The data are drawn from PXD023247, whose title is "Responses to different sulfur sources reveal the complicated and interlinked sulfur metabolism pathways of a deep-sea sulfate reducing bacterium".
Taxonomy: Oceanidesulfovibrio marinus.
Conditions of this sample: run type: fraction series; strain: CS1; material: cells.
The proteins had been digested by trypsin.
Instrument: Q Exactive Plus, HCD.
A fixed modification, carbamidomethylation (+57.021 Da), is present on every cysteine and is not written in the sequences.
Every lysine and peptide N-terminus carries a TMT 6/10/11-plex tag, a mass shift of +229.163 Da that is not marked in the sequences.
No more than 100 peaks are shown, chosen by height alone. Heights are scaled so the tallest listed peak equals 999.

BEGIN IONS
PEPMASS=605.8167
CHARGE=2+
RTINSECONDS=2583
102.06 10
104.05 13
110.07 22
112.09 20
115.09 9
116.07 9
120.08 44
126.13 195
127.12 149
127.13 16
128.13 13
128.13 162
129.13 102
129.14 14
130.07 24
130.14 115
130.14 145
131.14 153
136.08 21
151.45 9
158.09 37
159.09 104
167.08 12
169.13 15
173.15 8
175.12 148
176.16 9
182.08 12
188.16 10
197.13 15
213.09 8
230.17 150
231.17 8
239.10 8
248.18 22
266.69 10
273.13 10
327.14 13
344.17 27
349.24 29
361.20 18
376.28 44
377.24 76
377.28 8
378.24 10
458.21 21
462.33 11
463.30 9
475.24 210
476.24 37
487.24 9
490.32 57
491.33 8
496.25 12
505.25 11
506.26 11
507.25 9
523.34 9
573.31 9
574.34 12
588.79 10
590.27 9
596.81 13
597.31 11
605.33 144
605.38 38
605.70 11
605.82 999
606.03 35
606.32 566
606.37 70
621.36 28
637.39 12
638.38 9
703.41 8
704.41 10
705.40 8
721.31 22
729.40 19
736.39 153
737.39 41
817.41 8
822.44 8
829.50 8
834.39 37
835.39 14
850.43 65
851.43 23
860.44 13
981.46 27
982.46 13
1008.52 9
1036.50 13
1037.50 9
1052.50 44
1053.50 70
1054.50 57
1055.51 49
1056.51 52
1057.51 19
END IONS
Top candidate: FIMDNWR 0.99
Modified residues: only the fixed ones
Formula: C53[13C]4H84N13[15N]O13S
Precursor mass error: +1.7 ppm
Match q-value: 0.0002
From protein: RNA polymerase sigma factor (DQK91_07275, A0A6P1ZM13)
Protein positions: 192-198
Taxon: Oceanidesulfovibrio marinus
Peaks accounted for:
175.12 y1 +R
361.20 y2 +W
475.24 y3 +N
590.27 y4 +D
721.31 y5 +M
834.39 y6 +I
377.24 b1 +F
490.32 b2 +I
621.36 b3 +M
736.39 b4 +D
850.43 b5 +N
1036.50 b6 +W
158.09 y1-NH3
344.17 y2-NH3
458.21 y3-NH3
349.24 a1
462.33 a2
822.44 a5
1008.52 a6
596.81 precursor-H2O++
605.82 precursor++
104.05 imm. M
112.09 imm. R-NH3
120.08 imm. F
159.09 imm. W
230.17 intact tag
126.13 reporter
127.12 reporter
127.13 reporter
128.13 reporter
128.13 reporter
129.13 reporter
129.14 reporter
130.14 reporter
130.14 reporter
131.14 reporter
231.17 intact tag isotope
378.24 b1 isotope
476.24 y3 isotope
491.33 b2 isotope
606.32 precursor++ isotope
737.39 b4 isotope
835.39 y6 isotope
851.43 b5 isotope
1037.50 b6 isotope